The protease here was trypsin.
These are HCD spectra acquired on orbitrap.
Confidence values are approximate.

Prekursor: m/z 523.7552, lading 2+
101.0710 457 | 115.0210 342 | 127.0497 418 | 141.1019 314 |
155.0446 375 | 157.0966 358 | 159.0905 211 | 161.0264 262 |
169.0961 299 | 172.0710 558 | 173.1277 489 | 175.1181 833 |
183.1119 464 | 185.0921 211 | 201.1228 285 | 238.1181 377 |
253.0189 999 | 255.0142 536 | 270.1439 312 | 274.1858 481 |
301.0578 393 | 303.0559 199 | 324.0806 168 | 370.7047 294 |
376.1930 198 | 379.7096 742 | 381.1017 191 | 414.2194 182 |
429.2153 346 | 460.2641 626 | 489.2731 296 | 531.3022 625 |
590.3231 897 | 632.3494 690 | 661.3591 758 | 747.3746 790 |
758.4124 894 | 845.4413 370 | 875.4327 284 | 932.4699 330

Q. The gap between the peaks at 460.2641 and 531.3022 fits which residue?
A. A difference of 71.0381 is observed; it matches alanine (A), residue mass 71.0371.

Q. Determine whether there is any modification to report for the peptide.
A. No, none to report.

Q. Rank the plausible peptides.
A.
- GNQDTAWVR, probability 99%

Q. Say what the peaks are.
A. 175.1181 = y1, 274.1858 = y2, 460.2641 = y3, 531.3022 = y4, 632.3494 = y5, 747.3746 = y6, 875.4327 = y7, 172.0710 = b2, 429.2153 = y7-H2O²⁺, 155.0446 = b2-NH3, 101.0710 = immonium Q, 159.0905 = immonium W
Likely co-fragmented peptide: LSSPATLNSR (2+, m/z 523.29): 201.1228 = b2, 376.1930 = y3, 489.2731 = y4, 590.3231 = y5, 661.3591 = y6, 758.4124 = y7, 845.4413 = y8, 932.4699 = y9